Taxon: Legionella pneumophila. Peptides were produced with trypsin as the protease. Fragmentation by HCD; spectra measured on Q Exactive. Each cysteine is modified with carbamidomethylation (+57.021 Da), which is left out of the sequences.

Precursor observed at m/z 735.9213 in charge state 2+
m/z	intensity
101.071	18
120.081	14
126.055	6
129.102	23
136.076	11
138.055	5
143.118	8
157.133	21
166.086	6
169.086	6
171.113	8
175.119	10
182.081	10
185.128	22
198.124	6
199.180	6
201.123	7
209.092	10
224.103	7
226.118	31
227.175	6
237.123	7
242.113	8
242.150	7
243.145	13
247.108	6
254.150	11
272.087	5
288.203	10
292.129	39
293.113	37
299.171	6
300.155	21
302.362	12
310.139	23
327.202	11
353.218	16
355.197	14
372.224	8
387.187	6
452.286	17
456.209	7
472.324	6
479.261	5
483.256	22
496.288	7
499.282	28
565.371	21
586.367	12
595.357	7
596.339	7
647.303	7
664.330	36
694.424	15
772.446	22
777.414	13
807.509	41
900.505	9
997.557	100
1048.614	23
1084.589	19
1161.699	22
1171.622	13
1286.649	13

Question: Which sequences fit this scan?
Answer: NKPGVVVLPSGLQY
Posterior probability: 99%
Also possible: n/a

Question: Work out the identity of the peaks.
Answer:
y1 +Y: 182.081
y2 +Q: 310.139
y6: 664.330
y7 +L: 777.414
b2 +NK: 243.145
b5 +PGV: 496.288
b6 +V: 595.357
b7 +V: 694.424
b8 +L: 807.509
b11 +PSG: 1048.614
b12 +L: 1161.699
y2-H2O: 292.129
y2-NH3: 293.113
y6-NH3: 647.303
b2-NH3: 226.118
b5-NH3: 479.261
PSG-H2O internal: 224.103
PSG internal: 242.113
PGV internal: 254.150
GLQ internal: 299.171
PGVV internal: 353.218
LPSG internal: 355.197
PGVVV internal: 452.286
PSGLQ internal: 483.256
PGVVVL internal: 565.371
imm Q: 101.071
imm Y: 136.076

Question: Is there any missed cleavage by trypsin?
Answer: Missed sites: 0.

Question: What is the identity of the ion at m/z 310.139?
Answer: Identity of m/z 310.139: y2 - the last 2 residues (QY), charge 1+.